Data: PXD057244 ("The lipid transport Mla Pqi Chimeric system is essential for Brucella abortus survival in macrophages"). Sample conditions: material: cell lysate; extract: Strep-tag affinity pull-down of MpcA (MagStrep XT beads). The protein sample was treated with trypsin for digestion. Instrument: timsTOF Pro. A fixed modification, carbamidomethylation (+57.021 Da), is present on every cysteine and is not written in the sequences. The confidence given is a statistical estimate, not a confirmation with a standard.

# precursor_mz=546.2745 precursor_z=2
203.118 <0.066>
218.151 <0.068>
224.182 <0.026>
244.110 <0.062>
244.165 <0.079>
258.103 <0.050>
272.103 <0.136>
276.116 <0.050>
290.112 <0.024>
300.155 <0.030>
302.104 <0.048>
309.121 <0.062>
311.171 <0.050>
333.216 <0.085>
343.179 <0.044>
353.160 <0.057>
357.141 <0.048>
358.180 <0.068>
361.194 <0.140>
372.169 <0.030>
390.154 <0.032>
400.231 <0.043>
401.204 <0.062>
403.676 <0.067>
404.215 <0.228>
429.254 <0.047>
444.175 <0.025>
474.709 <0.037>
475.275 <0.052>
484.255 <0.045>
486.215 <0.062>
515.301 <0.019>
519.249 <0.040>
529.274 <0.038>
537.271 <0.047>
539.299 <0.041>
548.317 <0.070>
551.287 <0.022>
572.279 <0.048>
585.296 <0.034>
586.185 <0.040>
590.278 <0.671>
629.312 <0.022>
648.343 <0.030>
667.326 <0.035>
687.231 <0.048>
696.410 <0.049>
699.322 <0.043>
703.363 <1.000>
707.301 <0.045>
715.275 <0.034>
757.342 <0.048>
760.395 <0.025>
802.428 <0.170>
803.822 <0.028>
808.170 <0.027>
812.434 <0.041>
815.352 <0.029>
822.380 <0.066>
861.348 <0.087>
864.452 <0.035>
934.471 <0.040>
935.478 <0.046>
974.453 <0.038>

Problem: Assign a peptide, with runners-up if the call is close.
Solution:
#1 GTMVLADADAK (99%)

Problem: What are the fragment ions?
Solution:
| m/z | ion |
|---|---|
| 703.363 | y7 |
| 590.278 | y6 |
| 404.215 | y4 |
| 802.428 | y8 |
| 272.103 | b3-H2O |
| 218.151 | y2 |
| 572.279 | y6-H2O |
| 537.271 | precursor-H2O 2+ |
| 484.255 | b5-H2O |
| 343.179 | y7-H2O 2+ |
| 519.249 | y5 |
| 300.155 | int LAD |
| 290.112 | b3 |

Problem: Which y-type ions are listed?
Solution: y2, y4, y5, y6, y7 and y8.

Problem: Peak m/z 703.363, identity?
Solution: Assignment for m/z 703.363: y7, i.e. the last 7 residues (LADADAK), charge 1+.

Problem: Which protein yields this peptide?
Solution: Large ribosomal subunit protein bL35 (rpmI, Q57AE3), residues 46 to 56.